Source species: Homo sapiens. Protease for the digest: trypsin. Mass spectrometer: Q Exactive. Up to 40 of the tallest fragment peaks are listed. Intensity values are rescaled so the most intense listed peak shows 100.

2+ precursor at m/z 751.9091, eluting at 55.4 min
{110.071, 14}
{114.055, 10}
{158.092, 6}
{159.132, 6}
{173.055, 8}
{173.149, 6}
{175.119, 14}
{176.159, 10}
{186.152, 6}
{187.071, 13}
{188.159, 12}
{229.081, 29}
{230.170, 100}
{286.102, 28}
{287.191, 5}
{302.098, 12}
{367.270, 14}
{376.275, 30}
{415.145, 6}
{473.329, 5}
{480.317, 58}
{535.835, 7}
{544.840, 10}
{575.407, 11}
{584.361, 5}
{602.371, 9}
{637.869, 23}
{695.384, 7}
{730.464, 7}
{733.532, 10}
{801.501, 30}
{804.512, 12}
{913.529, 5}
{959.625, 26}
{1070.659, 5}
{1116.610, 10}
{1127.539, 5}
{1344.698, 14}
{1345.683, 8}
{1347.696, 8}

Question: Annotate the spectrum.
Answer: 376.275 -> y1+ +K(+229.16), 733.532 -> y2+ +K(+229.16), 959.625 -> y4+ +PE, 480.317 -> y4++, 544.840 -> y5++ +E, 637.869 -> y7++ +GE, 695.384 -> y8++ +D, 114.055 -> b1+ +(+42.01)-A, 229.081 -> b2+ +D, 286.102 -> b3+ +G, 415.145 -> b4+ +E, 1127.539 -> b8+, 1070.659 -> y5-H2O+, 535.835 -> y5-H2O++, 173.055 -> int DG, 187.071 -> int GE, 302.098 -> int DGE, 584.361 -> int PEK(+229.16), 230.170 -> tag ion

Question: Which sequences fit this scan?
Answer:
1. (+42.01)-ADGEEPEK(+229.16)K(+229.16) (99%)

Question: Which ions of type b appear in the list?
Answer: b1, b2, b3, b4 and b8.